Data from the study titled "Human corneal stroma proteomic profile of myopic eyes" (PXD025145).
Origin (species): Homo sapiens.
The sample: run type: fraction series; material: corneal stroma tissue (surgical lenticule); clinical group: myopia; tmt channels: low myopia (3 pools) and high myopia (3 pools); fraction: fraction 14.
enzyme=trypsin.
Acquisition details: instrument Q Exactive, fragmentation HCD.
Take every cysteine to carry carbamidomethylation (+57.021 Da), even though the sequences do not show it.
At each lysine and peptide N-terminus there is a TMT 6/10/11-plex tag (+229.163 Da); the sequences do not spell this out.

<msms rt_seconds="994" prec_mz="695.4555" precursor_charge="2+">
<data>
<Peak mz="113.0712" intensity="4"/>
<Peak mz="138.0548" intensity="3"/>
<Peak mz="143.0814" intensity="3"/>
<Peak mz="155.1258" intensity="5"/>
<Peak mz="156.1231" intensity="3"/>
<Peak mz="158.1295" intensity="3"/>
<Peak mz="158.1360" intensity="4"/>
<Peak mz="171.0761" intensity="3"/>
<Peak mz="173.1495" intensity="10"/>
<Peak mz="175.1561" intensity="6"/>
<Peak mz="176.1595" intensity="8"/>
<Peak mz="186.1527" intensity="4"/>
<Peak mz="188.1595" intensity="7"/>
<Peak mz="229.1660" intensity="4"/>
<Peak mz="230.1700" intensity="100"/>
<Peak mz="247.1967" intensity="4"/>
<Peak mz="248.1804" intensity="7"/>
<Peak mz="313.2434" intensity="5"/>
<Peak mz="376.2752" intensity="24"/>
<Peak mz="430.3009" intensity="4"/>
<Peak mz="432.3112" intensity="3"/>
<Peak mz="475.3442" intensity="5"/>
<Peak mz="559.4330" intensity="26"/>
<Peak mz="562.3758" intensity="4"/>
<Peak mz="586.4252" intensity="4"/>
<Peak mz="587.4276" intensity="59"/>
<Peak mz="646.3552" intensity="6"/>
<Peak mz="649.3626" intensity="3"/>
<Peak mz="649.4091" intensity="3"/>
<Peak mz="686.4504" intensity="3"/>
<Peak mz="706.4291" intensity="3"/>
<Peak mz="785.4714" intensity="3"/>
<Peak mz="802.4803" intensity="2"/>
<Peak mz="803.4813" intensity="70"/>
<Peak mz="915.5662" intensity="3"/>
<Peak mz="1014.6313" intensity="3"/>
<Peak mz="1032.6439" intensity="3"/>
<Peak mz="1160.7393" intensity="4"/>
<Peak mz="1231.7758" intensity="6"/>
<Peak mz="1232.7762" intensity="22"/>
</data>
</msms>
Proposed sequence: KPGSSVK [99%]
PTMs: only the fixed ones; Chemical formula: C54[13C]12H115N12[15N]3O16; Monoisotopic mass: 1388.8960 Da; Mass error: +0.3 ppm; Explained intensity: 69%; Cleavages seen: 6 of 6; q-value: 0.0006; Order not fixed by the main ion series: none
Fragment matches: {"y1": 376.2752, "y2": 475.3442, "y3": 562.3758, "y4": 649.4091, "y5": 706.4291, "y6": 803.4813, "b1": 587.4276, "b5": 915.5662, "b6": 1014.6313, "y6-H2O": 785.4714, "a1": 559.4330, "p-H2O^2": 686.4504, "intact tag": 230.1700}